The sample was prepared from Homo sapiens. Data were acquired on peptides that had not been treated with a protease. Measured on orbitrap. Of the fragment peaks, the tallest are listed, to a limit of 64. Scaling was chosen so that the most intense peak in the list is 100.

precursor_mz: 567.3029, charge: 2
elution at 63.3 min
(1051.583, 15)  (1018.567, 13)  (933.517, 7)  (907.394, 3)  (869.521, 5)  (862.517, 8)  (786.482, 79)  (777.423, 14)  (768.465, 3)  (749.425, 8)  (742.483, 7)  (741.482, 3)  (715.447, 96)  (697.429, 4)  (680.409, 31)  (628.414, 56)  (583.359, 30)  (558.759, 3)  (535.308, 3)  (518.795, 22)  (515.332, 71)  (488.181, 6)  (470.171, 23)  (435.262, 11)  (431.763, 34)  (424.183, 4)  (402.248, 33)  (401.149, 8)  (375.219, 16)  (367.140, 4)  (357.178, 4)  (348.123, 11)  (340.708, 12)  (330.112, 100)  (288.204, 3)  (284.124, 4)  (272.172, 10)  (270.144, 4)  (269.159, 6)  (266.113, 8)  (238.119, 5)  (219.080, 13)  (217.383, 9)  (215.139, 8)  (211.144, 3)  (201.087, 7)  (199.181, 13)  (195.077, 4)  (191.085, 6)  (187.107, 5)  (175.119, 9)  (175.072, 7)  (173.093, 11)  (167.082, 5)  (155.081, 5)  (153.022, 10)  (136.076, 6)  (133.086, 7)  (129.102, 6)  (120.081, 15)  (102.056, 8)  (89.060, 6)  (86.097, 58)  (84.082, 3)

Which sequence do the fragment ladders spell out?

The precursor at m/z 567.3029 with charge 2+ has a neutral mass of 1132.591 Da.

Beginning at water plus a proton (19.018), read the y ions from the C-terminus:
y2 288.204: +269.186 = tentatively L/I + R, order unknown
y3 402.248: +114.044 = N
y4 515.332: +113.084 = L/I
y5 628.414: +113.082 = L/I
y6 715.447: +87.033 = S
y7 786.482: +71.035 = A
y8 933.517: +147.035 = M(+15.99)
Delta mass, final y ion to intact peptide (MH+): 200.08 = tentatively A + E, or C + P, order unknown

b ladder, read from the N-terminal end, beginning with a proton (1.007):
b2 201.087: +200.080 = tentatively A + E, or C + P, order unknown
b3 348.123: +147.036 = M(+15.99)

So far the sequence reads <gap 200.080>M[Oxidation]ASLLN<gap 269.186>, with masses in place of the unread parts. I and L are not distinguished.

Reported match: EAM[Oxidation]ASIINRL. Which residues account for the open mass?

Gap 200.080 -> EA (200.080)
Gap 269.186 -> RL (269.185)
Total: 1132.591 Da calculated, 1132.591 Da from the precursor.

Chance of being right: 99%
Fragment matches: 86.097 L/I immonium, 102.056 a1, 173.093 a2, 191.085 int AM[Oxidation]-CO, 201.087 b2, 219.080 int AM[Oxidation], 284.124 b3-CH4SO, 288.204 y2, 330.112 b3-H2O, 348.123 b3, 401.149 b4-H2O, 402.248 y3, 488.181 b5-H2O, 515.332 y4, 535.308 parent-CH4SO²⁺, 628.414 y5, 697.429 y6-H2O, 715.447 y6, 786.482 y7, 869.521 y8-CH4SO, 933.517 y8